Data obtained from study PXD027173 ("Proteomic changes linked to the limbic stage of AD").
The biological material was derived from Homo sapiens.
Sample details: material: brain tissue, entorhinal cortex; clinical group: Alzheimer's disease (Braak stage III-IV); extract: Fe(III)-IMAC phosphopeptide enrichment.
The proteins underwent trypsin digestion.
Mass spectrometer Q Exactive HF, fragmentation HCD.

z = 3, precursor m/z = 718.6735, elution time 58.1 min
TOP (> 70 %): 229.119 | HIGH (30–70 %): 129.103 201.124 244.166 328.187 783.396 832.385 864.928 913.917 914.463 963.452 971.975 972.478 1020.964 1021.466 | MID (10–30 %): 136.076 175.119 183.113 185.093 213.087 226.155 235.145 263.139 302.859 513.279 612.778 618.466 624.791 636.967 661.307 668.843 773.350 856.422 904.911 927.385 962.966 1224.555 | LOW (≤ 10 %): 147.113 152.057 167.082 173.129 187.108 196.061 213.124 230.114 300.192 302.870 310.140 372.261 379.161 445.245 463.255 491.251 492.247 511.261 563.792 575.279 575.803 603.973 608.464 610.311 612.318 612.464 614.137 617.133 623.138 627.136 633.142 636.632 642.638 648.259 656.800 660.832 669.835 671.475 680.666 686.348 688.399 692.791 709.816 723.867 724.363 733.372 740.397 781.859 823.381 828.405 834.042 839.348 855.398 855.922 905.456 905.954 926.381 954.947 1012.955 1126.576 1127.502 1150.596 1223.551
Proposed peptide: LDVYTQWHQQS(ph)QSTKPK
Conf.: 0.85
Next best: LDVYTQWHQQSQS(ph)TKPK 0.05
Same sequence; the site is what is uncertain.
Modifications: phosphorylation on S11
Monoisotopic mass: 2152.9943 Da
Precursor mass error: +2.0 ppm
Cleavages seen: 11 of 16
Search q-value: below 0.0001
Organism: Homo sapiens
Measured neutral mass: 2152.999 Da
Order taken from the database: Q6-W7, H8-Q10, Q12-T14
Fragment annotation for the first candidate: b2 = 229.119; y14-98^2 = 864.928; y14^2 = 913.917; y13-98^2 = 783.396; y2 = 244.166; a2 = 201.124; y13^2 = 832.385; y16-98^2 M+1 = 972.478; b3 = 328.187; y15^2 = 963.452; y16^2 M+1 = 1021.466; y15-98^2 = 914.463; y16-98^2 = 971.975; y1-18 = 129.103; y16^2 = 1020.964; immonium Y = 136.076; int(VY-28) = 235.145; y12-17^2 = 773.350; y11-98^2 = 668.843; y2-18 = 226.155; y14-18^2 = 904.911; int(VY) = 263.139; y10^2 = 624.791; a3 = 300.192; y3 = 372.261; y10-98^2 = 575.803; y7 = 855.398; y15^3 = 642.638; y6 = 688.399; y12^2 = 781.859; a4 = 463.255; int(VYTQ) = 492.247; y1 = 147.113; y10-98 = 1150.596; y13-18^2 = 823.381; int(QSTK) = 445.245; int(TQ) = 230.114; b4 = 491.251